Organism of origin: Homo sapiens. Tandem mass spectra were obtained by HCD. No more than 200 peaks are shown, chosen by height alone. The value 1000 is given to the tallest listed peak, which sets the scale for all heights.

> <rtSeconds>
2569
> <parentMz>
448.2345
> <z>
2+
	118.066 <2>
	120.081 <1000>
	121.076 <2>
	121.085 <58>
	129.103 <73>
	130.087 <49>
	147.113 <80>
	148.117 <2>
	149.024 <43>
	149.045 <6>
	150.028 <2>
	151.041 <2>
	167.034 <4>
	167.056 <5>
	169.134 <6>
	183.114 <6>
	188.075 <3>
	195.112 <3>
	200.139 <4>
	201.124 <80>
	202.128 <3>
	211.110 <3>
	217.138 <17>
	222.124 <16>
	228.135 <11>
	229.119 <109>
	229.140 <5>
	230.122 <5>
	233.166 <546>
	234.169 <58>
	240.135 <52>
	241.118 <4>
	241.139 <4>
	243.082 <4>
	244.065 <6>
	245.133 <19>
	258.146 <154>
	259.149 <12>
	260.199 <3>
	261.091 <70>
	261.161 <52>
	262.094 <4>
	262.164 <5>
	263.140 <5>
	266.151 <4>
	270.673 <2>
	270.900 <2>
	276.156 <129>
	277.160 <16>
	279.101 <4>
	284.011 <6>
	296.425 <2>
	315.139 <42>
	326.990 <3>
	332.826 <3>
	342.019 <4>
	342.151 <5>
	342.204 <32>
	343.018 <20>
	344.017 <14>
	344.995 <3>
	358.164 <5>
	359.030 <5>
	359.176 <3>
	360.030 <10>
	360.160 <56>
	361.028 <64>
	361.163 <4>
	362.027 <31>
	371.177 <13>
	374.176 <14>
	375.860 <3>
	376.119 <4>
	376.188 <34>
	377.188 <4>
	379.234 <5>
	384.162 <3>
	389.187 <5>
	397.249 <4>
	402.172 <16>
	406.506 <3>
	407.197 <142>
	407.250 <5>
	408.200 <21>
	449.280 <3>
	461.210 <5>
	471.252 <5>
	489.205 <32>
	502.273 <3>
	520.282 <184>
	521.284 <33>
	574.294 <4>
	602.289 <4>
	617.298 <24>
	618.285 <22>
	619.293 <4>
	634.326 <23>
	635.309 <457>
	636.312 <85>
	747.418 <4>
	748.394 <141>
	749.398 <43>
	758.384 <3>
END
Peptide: FLN[+0.9840]LMEK [almost certain, 99%]
Modifications: deamidation on N3; Elemental formula: C41H66N8O12S; Monoisotopic mass: 894.4521 Da; Precursor mass error: +2.6 ppm; Matched intensity: 88%; Bond coverage: 6 of 6; Order taken from the database: none
Marked peaks: 120.08 [imm(F)]; 121.09 [imm(F) 13C]; 129.10 [y1-H2O]; 130.09 [y1-NH3]; 147.11 [y1]; 148.12 [y1 13C]; 201.12 [internal LN[+0.9840]-CO]; 202.13 [internal LN[+0.9840]-CO 13C]; 217.14 [internal LM-CO]; 229.12 [internal LN[+0.9840]]; 230.12 [internal LN[+0.9840] 13C]; 233.17 [a2]; 234.17 [a2 13C]; 243.08 [internal ME-H2O]; 245.13 [internal LM]; 258.15 [y2-H2O]; 259.15 [y2-H2O 13C]; 261.09 [internal ME]; 261.16 [b2]; 262.09 [internal ME 13C]; 262.16 [b2 13C]; 276.16 [y2]; 277.16 [y2 13C]; 342.20 [internal LN[+0.9840]L]; 360.16 [internal N[+0.9840]LM]; 361.16 [internal N[+0.9840]LM 13C]; 374.18 [internal LME]; 376.19 [b3]; 377.19 [b3 13C]; 389.19 [y3-H2O]; 407.20 [y3]; 408.20 [y3 13C]; 489.21 [internal N[+0.9840]LME]; 502.27 [y4-H2O]; 520.28 [y4]; 521.28 [y4 13C]; 617.30 [y5-H2O]; 618.29 [y5-NH3]; 619.29 [y5-NH3 13C]; 635.31 [y5]; 636.31 [y5 13C]; 748.39 [y6]; 749.40 [y6 13C]